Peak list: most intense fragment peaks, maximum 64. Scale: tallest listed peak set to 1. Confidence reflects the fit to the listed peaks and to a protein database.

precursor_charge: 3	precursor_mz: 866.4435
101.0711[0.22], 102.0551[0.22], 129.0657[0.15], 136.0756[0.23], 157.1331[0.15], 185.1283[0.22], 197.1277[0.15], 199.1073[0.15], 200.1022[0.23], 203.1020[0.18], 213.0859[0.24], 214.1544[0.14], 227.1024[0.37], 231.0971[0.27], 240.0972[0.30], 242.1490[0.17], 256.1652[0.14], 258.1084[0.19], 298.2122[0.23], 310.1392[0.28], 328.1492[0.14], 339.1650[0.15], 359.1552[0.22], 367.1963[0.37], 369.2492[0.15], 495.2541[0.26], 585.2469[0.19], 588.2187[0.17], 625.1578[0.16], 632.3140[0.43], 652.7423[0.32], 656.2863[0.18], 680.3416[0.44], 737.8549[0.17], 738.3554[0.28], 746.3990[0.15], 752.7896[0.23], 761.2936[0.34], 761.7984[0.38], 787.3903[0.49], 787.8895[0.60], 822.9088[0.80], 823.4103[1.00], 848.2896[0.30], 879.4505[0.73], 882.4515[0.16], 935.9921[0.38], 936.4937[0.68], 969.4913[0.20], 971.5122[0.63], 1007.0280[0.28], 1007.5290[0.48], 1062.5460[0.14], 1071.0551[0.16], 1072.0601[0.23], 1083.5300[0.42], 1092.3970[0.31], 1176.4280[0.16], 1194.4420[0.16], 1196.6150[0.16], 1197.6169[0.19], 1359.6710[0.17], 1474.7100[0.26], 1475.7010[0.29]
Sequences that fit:
* PETEQAALLAVDYINSHIHQGYK (fairly confident, 90%)
PTMs: none
Molecular formula: C116H177N31O37
Monoisotopic mass: 2596.2922 Da
Error: +6.3 ppm
Matched intensity: 80%
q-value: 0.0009
Protein match: Alpha-2-HS-glycoprotein (AHSG, A0A5F5Q0V8)
Protein positions: 35-57
Protein's organism: Equus caballus
Measured neutral mass: 2596.309 Da
Cleavage: one end was not made by the enzyme
Order not shown by the fragments: P1-E2, H17-I18, G21-K23
Ion assignments: {"101.0711": "Q immonium", "102.0551": "E immonium", "136.0756": "Y immonium", "157.1331": "internal-AL-CO", "185.1283": "internal-AL", "199.1073": "a2", "200.1022": "internal-QA", "203.1020": "internal-ET-CO", "213.0859": "internal-ET-H2O", "227.1024": "b2", "231.0971": "internal-ET", "240.0972": "internal-EQ-H2O", "256.1652": "internal-AAL", "258.1084": "internal-EQ", "298.2122": "internal-ALL", "310.1392": "b3-H2O", "328.1492": "b3", "359.1552": "internal-TEQ", "367.1963": "y3", "369.2492": "internal-AALL", "495.2541": "y4", "585.2469": "b5", "632.3140": "y5", "656.2863": "b6", "680.3416": "y11++", "737.8549": "y12++", "738.3554": "y12++ isotope", "787.3903": "y13++", "787.8895": "y13++ isotope", "822.9088": "y14++", "823.4103": "y14++ isotope", "879.4505": "y15++", "882.4515": "y7", "935.9921": "y16++", "936.4937": "y16++ isotope", "969.4913": "y8", "971.5122": "y17++", "1007.0280": "y18++", "1007.5290": "y18++ isotope", "1062.5460": "y19-NH3++", "1071.0551": "y19++", "1083.5300": "y9", "1196.6150": "y10", "1197.6169": "y10 isotope", "1359.6710": "y11", "1474.7100": "y12", "1475.7010": "y12 isotope"}

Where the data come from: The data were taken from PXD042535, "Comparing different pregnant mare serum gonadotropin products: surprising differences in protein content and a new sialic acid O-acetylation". Taxon: Equus caballus. The study compares the protein composition and the site-specific N-glycosylation of four commercial pregnant mare serum gonadotropin (equine chorionic gonadotropin) products by proteomics. Each product is one run, analysed for protein identification and glycopeptides. Conditions of this sample: material: pregnant mare serum gonadotropin product; product: company D. Protease: trypsin. MS instrument: Q Exactive.